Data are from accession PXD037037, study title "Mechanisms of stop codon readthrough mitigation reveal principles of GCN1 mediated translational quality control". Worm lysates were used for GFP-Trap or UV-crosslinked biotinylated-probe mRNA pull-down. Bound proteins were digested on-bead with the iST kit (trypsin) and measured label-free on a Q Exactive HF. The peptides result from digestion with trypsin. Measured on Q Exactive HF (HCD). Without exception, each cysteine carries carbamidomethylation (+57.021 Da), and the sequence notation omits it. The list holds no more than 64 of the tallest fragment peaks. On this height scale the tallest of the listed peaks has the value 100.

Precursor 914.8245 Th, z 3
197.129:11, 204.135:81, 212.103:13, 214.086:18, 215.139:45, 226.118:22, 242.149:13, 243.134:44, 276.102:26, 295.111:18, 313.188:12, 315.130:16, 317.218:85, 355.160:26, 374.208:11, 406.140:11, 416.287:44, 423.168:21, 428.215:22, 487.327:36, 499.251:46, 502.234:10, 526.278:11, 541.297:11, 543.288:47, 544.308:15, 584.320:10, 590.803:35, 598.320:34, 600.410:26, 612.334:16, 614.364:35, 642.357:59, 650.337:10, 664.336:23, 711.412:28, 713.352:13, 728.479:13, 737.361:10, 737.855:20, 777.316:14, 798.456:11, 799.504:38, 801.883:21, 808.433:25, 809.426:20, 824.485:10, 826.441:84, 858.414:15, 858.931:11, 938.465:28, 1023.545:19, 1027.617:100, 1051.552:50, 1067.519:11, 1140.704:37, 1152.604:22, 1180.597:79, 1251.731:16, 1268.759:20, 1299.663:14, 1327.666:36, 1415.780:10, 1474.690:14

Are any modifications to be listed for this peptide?
Yes, it is modified: oxidation on M13.

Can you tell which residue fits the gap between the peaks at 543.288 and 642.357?
For a gap of 99.069, the match is valine (V), with residue mass 99.068.

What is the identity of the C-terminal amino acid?
Lysine (K)

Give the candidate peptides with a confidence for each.
IESGRVPSPQEFM[Oxidation]QLIDAQLAVLGK
Estimated probability: 0.99

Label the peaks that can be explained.
204.135 [y2], 317.218 [y3], 416.287 [y4], 487.327 [y5], 600.410 [y6], 799.504 [y8], 1027.617 [y10], 1140.704 [y11], 1268.759 [y12], 243.134 [b2], 543.288 [b5], 642.357 [b6], 826.441 [b8], 1051.552 [b10], 526.278 [b10++], 1180.597 [b11], 590.803 [b11++], 1327.666 [b12], 664.336 [b12++], 1474.690 [b13], 737.855 [b13++], 801.883 [b14++], 1251.731 [y12-NH3], 808.433 [b8-H2O], 215.139 [a2], 614.364 [a6], 1152.604 [a11], 1299.663 [a12], 197.129 [int. VP], 226.118 [int. PQ], 242.149 [int. QL], 276.102 [int. M[Oxidation]Q], 295.111 [int. FM[Oxidation]], 313.188 [int. AQL], 315.130 [int. DAQ], 355.160 [int. PQE], 423.168 [int. FM[Oxidation]Q], 428.215 [int. IDAQ]

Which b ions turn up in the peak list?
b2, b5, b6, b8, b10, b11, b12, b13 and b14.

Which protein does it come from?
Thioredoxin reductase-like selenoprotein T homolog selt-1.1 (selt-1.1, Q9U3N5, Caenorhabditis elegans), residues 208 to 232.

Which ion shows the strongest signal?
Peak m/z 1027.617 -> y10: the last 10 residues (IDAQLAVLGK), charge 1+.

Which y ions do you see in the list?
y2, y3, y4, y5, y6, y8, y10, y11 and y12.